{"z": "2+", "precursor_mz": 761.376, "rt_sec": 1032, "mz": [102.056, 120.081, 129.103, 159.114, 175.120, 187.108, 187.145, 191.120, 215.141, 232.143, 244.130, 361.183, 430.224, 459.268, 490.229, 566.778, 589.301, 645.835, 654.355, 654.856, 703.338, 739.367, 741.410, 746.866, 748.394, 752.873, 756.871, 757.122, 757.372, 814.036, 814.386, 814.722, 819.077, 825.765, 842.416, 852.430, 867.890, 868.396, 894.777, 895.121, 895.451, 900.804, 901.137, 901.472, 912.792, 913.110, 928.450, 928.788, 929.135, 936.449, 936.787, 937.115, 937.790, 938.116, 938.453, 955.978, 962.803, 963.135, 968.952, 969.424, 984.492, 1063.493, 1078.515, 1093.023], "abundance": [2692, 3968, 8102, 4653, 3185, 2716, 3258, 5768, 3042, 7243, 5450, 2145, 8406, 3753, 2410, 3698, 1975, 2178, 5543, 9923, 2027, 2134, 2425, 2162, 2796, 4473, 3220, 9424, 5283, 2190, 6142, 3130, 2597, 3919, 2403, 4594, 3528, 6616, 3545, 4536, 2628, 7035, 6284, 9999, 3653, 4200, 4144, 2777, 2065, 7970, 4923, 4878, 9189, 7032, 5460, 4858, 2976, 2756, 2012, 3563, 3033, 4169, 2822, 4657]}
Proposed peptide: TRYAEVMPDVANR
Posterior probability: 0.90
Could also be: -
PTMs: none
Chemical formula: C64H104N20O21S
Matched intensity: 11%
Bond coverage: 3 of 12
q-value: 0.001
Protein: Replication restart protein PriA (priA, A0A8S0VY91)
Species: Acididesulfobacillus acetoxydans
Order not fixed by the main ion series: T1-E5, V6-D9, V10-N12
Peak identities: 102.056 -> imm. E, 175.120 -> y1, 459.268 -> y4, 703.338 -> b6-NH3, 752.873 -> parent-NH3++, 901.472 -> y8, 1063.493 -> b9

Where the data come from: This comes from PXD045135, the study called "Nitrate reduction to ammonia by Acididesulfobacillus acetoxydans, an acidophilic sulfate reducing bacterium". The sample was sourced from Acididesulfobacillus acetoxydans. Recorded for this sample: strain: DSM 29876; material: cells; medium: anoxic basal medium with glycerol and yeast extract; time: mid-exponential phase; treatment: sulfate as electron acceptor (20 mM sulfate). Proteolytic enzyme: trypsin. The instrument in this experiment was Orbitrap Exploris 480; ions were fragmented by HCD.